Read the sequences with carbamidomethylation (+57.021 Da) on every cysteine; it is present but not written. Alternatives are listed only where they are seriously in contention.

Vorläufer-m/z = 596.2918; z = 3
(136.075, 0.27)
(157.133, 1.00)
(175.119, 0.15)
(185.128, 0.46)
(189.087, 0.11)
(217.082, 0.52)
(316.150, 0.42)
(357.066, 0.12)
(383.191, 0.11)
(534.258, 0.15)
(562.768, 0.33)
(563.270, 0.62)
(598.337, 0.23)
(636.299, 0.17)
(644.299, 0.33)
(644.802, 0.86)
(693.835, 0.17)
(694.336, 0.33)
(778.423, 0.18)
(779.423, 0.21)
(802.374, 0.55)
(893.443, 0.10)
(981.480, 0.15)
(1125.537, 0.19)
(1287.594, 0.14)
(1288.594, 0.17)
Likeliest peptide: ALSEVYGSSDGGDKFVR
Confidence: 99%
Modifications: none; Backbone bonds with an ion: 8 of 16; Observed mass: 1785.854 Da
Peak identities:
(136.075, 0.27) immonium Y
(157.133, 1.00) a2
(175.119, 0.15) y1
(185.128, 0.46) b2
(189.087, 0.11) int. SE-CO
(217.082, 0.52) int. SE
(316.150, 0.42) int. SEV
(357.066, 0.12) unassigned
(383.191, 0.11) b4-H2O
(534.258, 0.15) y10²⁺
(562.768, 0.33) y11²⁺
(563.270, 0.62) unassigned
(598.337, 0.23) unassigned
(636.299, 0.17) unassigned
(644.299, 0.33) y12²⁺
(644.802, 0.86) unassigned
(693.835, 0.17) y13²⁺
(694.336, 0.33) unassigned
(778.423, 0.18) y7
(779.423, 0.21) unassigned
(802.374, 0.55) unassigned
(893.443, 0.10) y8
(981.480, 0.15) unassigned
(1125.537, 0.19) unassigned
(1287.594, 0.14) y12
(1288.594, 0.17) y12+i

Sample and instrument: Sample conditions: material: biological traces on historical clothing; extract: SDS-PAGE single band, trypsin digest. Digested with trypsin. Data acquired on Orbitrap Astral.